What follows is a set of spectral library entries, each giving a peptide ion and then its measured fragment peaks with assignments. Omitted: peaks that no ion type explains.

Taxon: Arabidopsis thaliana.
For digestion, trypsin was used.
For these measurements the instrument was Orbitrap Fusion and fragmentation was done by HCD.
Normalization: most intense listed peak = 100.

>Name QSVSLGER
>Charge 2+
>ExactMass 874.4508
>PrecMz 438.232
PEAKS
84.044(11.9) <immonium E-H2O>
86.096(6.6) <immonium L/I>
101.071(11.0) <a1>
112.086(2.1) <immonium R-NH3>
158.092(5.4) <y1-NH3>
159.113(7.7) <int(SV-CO)>
169.097(3.3) <int(SV-H2O)>
173.128(10.4) <int(SL-CO)>
175.119(28.9) <y1>
187.072(1.9) <int(GE)>
187.108(5.4) <int(SV)>
188.103(7.5) <a2>
198.087(27.2) <b2-H2O>
199.071(6.2) <b2-NH3>
201.124(3.1) <int(SL)>
216.098(5.0) <b2>
274.139(1.4) <int(SVS)>
297.156(6.5) <b3-H2O>
298.140(3.6) <b3-NH3>
304.162(2.6) <y2>
344.157(9.4) <y3-NH3>
361.183(59.6) <y3>
384.188(3.3) <b4-H2O>
385.171(7.6) <b4-NH3>
429.227(76.2) <parent-H2O++>
457.240(4.0) <y4-NH3>
474.266(32.5) <y4>
543.288(4.4) <y5-H2O>
544.273(3.4) <y5-NH3>
554.293(1.7) <b6-H2O>
561.298(100.0) <y5>
642.357(1.7) <y6-H2O>
660.366(43.5) <y6>
683.337(2.5) <b7-H2O>
729.386(2.6) <y7-H2O>
747.397(17.9) <y7>
Confidence: 0.99

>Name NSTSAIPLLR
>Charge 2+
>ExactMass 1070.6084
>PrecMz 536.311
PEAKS
86.097(17.0) <immonium L/I>
174.089(18.6) <a2>
498.348(100.0) <y4>
611.426(22.1) <y5>
682.467(33.2) <y6>
769.506(91.9) <y7>
870.544(35.4) <y8>
Confidence: 0.99